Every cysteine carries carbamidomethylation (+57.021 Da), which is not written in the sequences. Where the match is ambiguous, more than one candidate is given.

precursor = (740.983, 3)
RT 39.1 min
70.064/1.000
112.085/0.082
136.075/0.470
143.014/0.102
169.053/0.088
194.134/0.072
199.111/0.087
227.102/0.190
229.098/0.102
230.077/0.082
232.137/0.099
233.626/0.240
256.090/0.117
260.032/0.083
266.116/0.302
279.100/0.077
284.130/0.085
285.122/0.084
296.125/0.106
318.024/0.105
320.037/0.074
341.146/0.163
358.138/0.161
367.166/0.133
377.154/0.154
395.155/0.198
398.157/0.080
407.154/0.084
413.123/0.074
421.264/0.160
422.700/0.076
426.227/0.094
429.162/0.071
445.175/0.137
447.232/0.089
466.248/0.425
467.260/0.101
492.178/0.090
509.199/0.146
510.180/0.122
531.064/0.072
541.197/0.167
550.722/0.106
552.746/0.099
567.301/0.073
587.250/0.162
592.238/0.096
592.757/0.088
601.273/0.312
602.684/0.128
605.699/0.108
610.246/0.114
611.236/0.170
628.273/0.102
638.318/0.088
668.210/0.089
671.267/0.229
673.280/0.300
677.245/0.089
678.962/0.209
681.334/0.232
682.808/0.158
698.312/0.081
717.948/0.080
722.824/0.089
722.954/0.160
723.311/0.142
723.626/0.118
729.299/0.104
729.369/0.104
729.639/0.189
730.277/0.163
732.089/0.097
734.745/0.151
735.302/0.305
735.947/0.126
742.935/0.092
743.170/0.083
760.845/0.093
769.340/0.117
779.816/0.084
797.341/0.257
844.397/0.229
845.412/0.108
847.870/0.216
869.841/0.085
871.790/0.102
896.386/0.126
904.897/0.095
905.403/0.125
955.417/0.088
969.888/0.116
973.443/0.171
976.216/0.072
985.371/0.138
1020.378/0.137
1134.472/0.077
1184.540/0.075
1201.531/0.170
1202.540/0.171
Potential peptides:
1. EGPENTGGDYPMEYNTPHGR | 0.99
Intensity explained: 50%
Cleavages seen: 13 of 19
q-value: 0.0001
Species: Haloferax mediterranei
Observed mass: 2219.927 Da
Residues whose order the peaks leave open: E1-P3, G7-D9, P17-H18, G19-R20
Annotation: 232.137 y2 +GR; 466.248 y4 +PH; 233.626 y4++; 567.301 y5 +T; 681.334 y6 +N; 844.397 y7 +Y; 422.700 y7++; 973.443 y8 +E; 552.746 y9++ +M; 1201.531 y10 +P; 601.273 y10++; 682.808 y11++ +Y; 797.341 y14++ +GGD; 847.870 y15++ +T; 904.897 y16++ +N; 284.130 b3 +EGP; 1020.378 b10; 955.417 y8-H2O; 592.757 y10-NH3++; 896.386 y16-NH3++; 266.116 b3-H2O; 395.155 b4-H2O; 509.199 b5-H2O; 510.180 b5-NH3; 610.246 b6-H2O; 611.236 b6-NH3; 735.302 p-NH3+++; 227.102 int PE; 229.098 int PM; 230.077 int GGD; 341.146 int PEN; 407.154 int EYN; 70.064 immonium P; 112.085 immonium R-NH3; 136.075 immonium Y; 905.403 y16++ isotope; 1202.540 y10 isotope

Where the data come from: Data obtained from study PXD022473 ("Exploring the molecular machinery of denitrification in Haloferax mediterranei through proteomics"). The sample derives from Haloferax mediterranei ATCC 33500. Recorded for this sample: strain: R-4 (ATCC 33500); material: membrane fraction (detergent micelles); genotype: wild type; treatment: anaerobic with 50 mM nitrate (denitrifying); time: 6 days anaerobic incubation; medium: 20% salt water with 0.5% yeast extract; extract: Triton X-100 solubilised membrane proteins; method: reversed-phase peptide LC, positive ESI QTOF, Auto MS/MS. Proteolysis was carried out with trypsin. Fragmentation was carried out by CID.